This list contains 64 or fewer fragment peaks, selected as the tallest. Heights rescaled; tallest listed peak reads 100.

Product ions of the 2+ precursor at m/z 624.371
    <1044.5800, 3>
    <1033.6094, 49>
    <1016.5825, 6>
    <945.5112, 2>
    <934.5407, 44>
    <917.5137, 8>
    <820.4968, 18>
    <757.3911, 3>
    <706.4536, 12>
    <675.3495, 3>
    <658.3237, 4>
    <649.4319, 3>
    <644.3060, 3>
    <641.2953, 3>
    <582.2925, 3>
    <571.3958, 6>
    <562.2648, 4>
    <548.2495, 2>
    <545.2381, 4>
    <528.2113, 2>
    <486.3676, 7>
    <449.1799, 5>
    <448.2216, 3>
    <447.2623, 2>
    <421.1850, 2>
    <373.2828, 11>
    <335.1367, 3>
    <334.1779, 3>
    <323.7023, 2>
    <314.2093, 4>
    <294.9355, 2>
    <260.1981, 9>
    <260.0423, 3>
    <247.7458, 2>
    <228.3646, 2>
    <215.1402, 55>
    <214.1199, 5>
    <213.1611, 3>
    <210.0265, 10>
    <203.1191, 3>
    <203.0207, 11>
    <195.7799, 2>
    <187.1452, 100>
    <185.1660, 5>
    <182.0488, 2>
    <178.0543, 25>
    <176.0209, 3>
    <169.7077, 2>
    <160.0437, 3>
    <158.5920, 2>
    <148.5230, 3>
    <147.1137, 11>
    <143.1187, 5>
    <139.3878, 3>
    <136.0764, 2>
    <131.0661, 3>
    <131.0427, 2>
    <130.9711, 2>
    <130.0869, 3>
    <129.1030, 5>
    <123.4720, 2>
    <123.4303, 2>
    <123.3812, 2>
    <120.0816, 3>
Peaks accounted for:
y1	147.11
y2	260.20
y3	373.28
y4	486.37
y5	649.43
y6	706.45
y7	820.50
y8	934.54
y9	1033.61
b2	215.14
b3	314.21
y1-H2O	129.10
y1-NH3	130.09
y8-NH3	917.51
y9-NH3	1016.58
b6-NH3	582.29
a2	187.15
internal LV-CO	185.17
internal LV	213.16
internal VN	214.12
internal GYI	334.18
internal NGY	335.14
internal GYIL	447.26
internal NGYI	448.22
internal NNGY	449.18
Imm-Y	136.08
Candidates:
- TLVNNGYILLK (almost certain, 99%)
Modifications: none
Formula: C58H98N14O16
Calculated mass: 1246.7285 Da
Intensity explained: 72%
Bond coverage: 9 of 10
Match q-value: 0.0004
Precursor neutral mass: 1246.727 Da

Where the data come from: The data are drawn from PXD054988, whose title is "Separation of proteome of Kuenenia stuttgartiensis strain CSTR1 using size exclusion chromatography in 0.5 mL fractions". Biological source: Candidatus Kuenenia stuttgartensis. Experimental condition: run type: fraction series; strain: CSTR1; material: cell extract; extract: size exclusion fraction F18 (0.5 mL); fraction: F18. The peptides result from digestion with trypsin. The instrument in this experiment was Orbitrap Fusion; ions were fragmented by HCD.